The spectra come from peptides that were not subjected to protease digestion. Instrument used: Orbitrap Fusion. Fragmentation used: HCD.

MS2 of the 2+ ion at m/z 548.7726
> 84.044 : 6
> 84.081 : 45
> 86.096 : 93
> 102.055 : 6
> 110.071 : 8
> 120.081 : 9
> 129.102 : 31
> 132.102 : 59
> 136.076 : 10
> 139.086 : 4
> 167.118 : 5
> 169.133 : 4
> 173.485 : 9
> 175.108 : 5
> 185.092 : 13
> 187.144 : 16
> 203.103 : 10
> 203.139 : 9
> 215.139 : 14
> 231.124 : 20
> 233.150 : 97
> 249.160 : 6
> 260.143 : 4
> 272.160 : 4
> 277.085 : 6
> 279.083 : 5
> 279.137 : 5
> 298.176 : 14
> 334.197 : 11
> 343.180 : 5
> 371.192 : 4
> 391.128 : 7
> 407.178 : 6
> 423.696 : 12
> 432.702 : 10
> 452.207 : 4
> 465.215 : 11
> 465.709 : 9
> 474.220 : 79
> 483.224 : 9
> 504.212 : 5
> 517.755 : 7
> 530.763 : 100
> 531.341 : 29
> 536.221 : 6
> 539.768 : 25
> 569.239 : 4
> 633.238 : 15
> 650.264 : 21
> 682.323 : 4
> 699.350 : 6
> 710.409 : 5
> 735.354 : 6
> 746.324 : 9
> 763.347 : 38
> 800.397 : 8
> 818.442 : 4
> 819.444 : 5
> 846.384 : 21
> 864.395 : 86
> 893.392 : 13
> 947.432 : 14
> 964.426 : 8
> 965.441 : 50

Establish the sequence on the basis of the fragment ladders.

The precursor has m/z 548.7726 and charge 2+, which gives a neutral mass of 1095.531 Da.

y series (read from the C-terminus; start 19.018, water plus a proton):
y1 132.102: +113.084 = L/I
y2 233.150: +101.048 = T
y3 334.197: +101.047 = T
Delta (MH+ - last y): 762.34 = a gap that this step does not resolve

With a proton (1.007) as the starting point, the b ladder from the N-terminus reads:
b2 260.143: +259.136 = a mass that would fit K + M
b3 407.178: +147.035 = M(+15.99)
b4 536.221: +129.043 = E
b5 650.264: +114.043 = N
b6 763.347: +113.083 = L/I
b7 864.395: +101.048 = T
b8 965.441: +101.046 = T
Gap between the last b ion and the whole peptide (MH+, less water): 113.09 = L/I

What the steps support is [gap 259.136]M(+15.99)ENLTTL; they leave the rest open. Each L may be isoleucine.

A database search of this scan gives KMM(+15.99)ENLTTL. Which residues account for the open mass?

259.136 = KM (calculated 259.135)
Its calculated mass is 1095.530 Da, and the precursor gives 1095.531.

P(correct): 0.95
Assignments:
y1 132.102
y2 233.150
y3 334.197
b2 260.143
b3 407.178
b4 536.221
b5 650.264
b6 763.347
b7 864.395
b7^2 432.702
b8 965.441
b8^2 483.224
y2-18 215.139
b3-64 343.180
b5-17 633.238
b6-64 699.350
b6-17 746.324
b7-64 800.397
b7-18 846.384
b7-18^2 423.696
b8-18 947.432
b8-18^2 474.220
a6 735.354
p-18^2 539.768
internal-TT-28 175.108
internal-TT-18 185.092
internal-TT 203.103
internal-M(+15.99)E 277.085
internal-MM(+15.99) 279.083
internal-M(+15.99)EN 391.128
internal-M(+15.99)ENL 504.212
immonium E-18 84.044
immonium K-17 84.081
immonium L/I 86.096
immonium E 102.055